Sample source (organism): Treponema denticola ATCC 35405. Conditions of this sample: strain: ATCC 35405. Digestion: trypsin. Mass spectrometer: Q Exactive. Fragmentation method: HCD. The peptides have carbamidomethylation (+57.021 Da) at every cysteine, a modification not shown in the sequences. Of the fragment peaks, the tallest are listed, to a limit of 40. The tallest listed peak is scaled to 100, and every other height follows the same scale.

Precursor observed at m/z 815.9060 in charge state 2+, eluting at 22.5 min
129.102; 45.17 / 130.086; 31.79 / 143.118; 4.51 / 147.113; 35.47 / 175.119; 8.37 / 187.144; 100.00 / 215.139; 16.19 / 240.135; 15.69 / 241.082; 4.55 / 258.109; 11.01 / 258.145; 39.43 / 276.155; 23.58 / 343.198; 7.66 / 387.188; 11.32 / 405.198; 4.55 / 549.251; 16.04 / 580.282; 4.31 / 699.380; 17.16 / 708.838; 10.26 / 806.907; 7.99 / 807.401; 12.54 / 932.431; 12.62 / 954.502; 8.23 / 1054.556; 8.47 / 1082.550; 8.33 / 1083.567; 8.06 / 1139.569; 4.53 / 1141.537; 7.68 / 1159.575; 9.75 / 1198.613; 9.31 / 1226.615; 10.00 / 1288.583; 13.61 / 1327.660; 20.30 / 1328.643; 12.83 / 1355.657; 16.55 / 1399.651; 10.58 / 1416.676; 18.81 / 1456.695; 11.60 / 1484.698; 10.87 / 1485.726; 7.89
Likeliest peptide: TIQEARPSAQGSEEK (confidence 0.99)
PTMs: none
Share of listed intensity explained: 86%
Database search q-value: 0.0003
Protein: DNA mismatch repair protein MutS (mutS, P61672)
Residues: 827-841
Protein's organism: Treponema denticola
Observed mass: 1629.797 Da
Fragment assignments: 147.113 y1, 276.155 y2, 405.198 y3, 549.251 y5, 932.431 y9, 1159.575 y11, 580.282 y11^2, 1416.676 y13, 708.838 y13^2, 215.139 b2, 343.198 b3, 699.380 b6, 954.502 b9, 1082.550 b10, 1139.569 b11, 1226.615 b12, 1355.657 b13, 1484.698 b14, 129.102 y1-H2O, 130.086 y1-NH3, 258.145 y2-H2O, 387.188 y3-H2O, 1399.651 y13-NH3, 187.144 a2, 1198.613 a12, 1327.660 a13, 1456.695 a14, 806.907 precursor-H2O^2, 807.401 precursor-NH3^2, 258.109 int(QE)